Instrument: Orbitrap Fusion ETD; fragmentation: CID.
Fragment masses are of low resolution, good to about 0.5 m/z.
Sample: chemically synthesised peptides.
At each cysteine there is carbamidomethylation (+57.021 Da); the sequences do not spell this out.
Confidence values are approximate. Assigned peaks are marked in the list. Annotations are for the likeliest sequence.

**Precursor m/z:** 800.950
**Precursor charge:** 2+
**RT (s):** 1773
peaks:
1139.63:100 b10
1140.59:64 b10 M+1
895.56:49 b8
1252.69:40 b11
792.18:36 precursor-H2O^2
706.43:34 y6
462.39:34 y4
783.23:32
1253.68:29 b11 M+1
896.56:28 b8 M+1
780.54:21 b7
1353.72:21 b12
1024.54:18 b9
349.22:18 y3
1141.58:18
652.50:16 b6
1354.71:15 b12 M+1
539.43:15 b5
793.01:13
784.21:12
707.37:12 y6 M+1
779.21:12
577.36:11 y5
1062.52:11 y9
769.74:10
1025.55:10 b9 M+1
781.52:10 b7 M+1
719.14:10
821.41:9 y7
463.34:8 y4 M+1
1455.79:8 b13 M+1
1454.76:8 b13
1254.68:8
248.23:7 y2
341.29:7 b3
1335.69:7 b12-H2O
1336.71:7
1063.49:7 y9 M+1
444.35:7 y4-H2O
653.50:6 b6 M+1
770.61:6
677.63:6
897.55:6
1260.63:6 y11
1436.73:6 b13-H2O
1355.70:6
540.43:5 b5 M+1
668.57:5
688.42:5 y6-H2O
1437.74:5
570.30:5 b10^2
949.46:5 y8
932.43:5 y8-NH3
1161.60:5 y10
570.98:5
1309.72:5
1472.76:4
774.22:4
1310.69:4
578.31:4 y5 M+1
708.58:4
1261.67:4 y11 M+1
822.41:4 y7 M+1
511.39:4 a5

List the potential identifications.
{"IARVVLQDEDITTK": "confident"}

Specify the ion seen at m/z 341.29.
mz=341.29; ion=b3; description=the first 3 residues (IAR), charge 1+

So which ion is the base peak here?
m/z 1139.63 is due to b10, that is, the first 10 residues (IARVVLQDED), charge 1+.

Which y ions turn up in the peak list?
y2, y3, y4, y5, y6, y7, y8, y9, y10 and y11.

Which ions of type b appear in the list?
b3, b5, b6, b7, b8, b9, b10, b11, b12 and b13.